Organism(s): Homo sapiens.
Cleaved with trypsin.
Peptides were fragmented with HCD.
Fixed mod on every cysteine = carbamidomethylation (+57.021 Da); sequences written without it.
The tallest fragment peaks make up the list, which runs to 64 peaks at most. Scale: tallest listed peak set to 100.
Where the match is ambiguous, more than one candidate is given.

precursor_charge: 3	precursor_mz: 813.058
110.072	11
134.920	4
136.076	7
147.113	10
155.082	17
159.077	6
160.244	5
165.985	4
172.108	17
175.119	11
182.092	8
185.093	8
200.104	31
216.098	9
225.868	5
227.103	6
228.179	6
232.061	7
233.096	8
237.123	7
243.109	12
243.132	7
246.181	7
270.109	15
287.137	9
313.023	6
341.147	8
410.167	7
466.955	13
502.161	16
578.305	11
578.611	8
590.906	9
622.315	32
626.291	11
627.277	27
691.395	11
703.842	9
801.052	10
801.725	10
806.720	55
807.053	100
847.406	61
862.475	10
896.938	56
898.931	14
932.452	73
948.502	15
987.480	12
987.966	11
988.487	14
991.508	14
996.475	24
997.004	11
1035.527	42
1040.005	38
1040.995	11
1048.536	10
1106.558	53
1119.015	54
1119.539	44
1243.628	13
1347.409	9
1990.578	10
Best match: QASASQAVGETYHASGAELAGFQR at M+1 [0.90]
Molecular formula: C103H158N32O37; Matched intensity: 72%; From protein: Sterol regulatory element-binding protein 2 (SREBF2, Q12772); Residues: 990-1013; Observed mass: 2436.152 Da (M+1 peak); Order taken from the database: Q1-A2, G9-T11, G16-E18, A20-Q23
Explained peaks:
110.072	11 = imm H
134.920	4 = unassigned
136.076	7 = imm Y
147.113	10 = unassigned
155.082	17 = unassigned
159.077	6 = internal AS
160.244	5 = unassigned
165.985	4 = unassigned
172.108	17 = a2
175.119	11 = y1
182.092	8 = b2-H2O
185.093	8 = unassigned
200.104	31 = b2
216.098	9 = internal SQ
225.868	5 = unassigned
227.103	6 = unassigned
228.179	6 = unassigned
232.061	7 = unassigned
233.096	8 = unassigned
237.123	7 = unassigned
243.109	12 = unassigned
243.132	7 = internal EL
246.181	7 = unassigned
270.109	15 = b3-NH3
287.137	9 = b3
313.023	6 = unassigned
341.147	8 = b4-NH3
410.167	7 = unassigned
466.955	13 = unassigned
502.161	16 = unassigned
578.305	11 = y5
578.611	8 = unassigned
590.906	9 = unassigned
622.315	32 = y12 2+
626.291	11 = b7-H2O
627.277	27 = b7-NH3
691.395	11 = y6
703.842	9 = y13 2+
801.052	10 = unassigned
801.725	10 = unassigned
806.720	55 = p-H2O 3+
807.053	100 = p-NH3 3+
847.406	61 = y16 2+
862.475	10 = unassigned
896.938	56 = y17 2+
898.931	14 = unassigned
932.452	73 = y18 2+
948.502	15 = y9
987.480	12 = y19-H2O 2+
987.966	11 = y19-NH3 2+
988.487	14 = unassigned
991.508	14 = unassigned
996.475	24 = y19 2+
997.004	11 = unassigned
1035.527	42 = y10
1040.005	38 = y20 2+
1040.995	11 = unassigned
1048.536	10 = unassigned
1106.558	53 = y11
1119.015	54 = y22 2+
1119.539	44 = unassigned
1243.628	13 = y12
1347.409	9 = unassigned
1990.578	10 = unassigned